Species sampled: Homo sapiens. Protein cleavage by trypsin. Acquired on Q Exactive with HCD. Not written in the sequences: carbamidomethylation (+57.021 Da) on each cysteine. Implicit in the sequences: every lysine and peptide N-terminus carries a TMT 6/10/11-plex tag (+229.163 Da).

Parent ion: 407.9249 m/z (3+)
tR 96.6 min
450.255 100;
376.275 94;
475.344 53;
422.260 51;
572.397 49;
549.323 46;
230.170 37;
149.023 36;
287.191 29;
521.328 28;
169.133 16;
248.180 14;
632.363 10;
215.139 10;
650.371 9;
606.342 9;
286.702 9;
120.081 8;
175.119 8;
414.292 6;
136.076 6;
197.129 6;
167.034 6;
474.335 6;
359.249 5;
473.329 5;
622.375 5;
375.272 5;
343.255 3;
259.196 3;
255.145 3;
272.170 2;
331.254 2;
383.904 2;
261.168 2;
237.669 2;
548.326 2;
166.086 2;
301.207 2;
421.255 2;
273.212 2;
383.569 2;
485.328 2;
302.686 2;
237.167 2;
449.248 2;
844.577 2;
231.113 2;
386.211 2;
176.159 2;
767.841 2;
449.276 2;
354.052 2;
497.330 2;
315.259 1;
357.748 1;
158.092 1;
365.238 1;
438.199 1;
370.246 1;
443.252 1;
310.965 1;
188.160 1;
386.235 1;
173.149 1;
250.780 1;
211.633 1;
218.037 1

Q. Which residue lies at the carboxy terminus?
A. K, that is, lysine.

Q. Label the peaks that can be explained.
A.
immonium Y: 136.076
int(PV-CO): 169.133
int(PV): 197.129
whole tag: 230.170
a1: 259.196
y3²⁺: 286.702
b1: 287.191
y1-NH3: 359.249
y1: 376.275
a2: 422.260
b2: 450.255
y2: 475.344
a3: 521.328
b3: 549.323
y3: 572.397
a4: 622.375
b4-H2O: 632.363
b4: 650.371

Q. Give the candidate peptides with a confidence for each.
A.
  GYVTPVK, probability 95%

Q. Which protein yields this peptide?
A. Cathepsin K (CTSK, P43235), residues 125 to 131; it is shared, with other genes numbering 3.